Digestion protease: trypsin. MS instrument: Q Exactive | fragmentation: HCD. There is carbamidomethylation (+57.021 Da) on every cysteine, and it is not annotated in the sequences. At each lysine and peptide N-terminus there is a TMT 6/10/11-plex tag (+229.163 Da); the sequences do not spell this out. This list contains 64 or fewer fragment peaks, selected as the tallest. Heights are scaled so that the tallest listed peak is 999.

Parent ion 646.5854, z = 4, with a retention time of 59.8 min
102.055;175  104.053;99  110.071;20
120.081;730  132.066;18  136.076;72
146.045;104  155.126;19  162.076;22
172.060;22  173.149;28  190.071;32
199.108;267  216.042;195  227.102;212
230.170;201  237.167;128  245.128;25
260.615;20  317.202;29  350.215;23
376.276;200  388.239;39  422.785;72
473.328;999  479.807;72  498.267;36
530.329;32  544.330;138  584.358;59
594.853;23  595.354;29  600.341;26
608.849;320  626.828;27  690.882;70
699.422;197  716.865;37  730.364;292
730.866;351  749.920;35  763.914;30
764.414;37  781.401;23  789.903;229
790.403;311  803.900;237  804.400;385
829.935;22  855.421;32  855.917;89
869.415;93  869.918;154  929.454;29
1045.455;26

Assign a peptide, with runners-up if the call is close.
SAVKNEEY[Phospho]FMFPEPK, very strong, 99%

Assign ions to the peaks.
473.328 = y2, 120.081 = F immonium, 804.400 = b9^2+i, 730.866 = b8^2+i, 608.849 = b7^2, 730.364 = b8^2, 199.108 = int PE-CO, 803.900 = b9^2, 227.102 = int PE, 230.170 = intact tag, 376.276 = y1, 699.422 = y4, 216.042 = Y(ph) immonium, 102.055 = E immonium, 869.918 = b10^2+i, 544.330 = b6^2, 237.167 = y2^2, 104.053 = M immonium, 869.415 = b10^2, 422.785 = b4^2, 479.807 = b5^2, 136.076 = Y immonium, 584.358 = y3-H2O, 388.239 = b2, 317.202 = b1, 600.341 = b7-NH3^2, 245.128 = int FP, 350.215 = y4^2

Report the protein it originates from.
Maternal embryonic leucine zipper kinase (MELK, Q14680), residues 431 to 445.

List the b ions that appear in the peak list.
b1, b2, b4, b5, b6, b7, b8, b9 and b10.

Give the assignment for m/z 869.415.
It is b10^2 at m/z 869.415: the first 10 residues (SAVKNEEYFM), charge 2+.

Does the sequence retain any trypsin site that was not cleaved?
It contains 1, located after K4.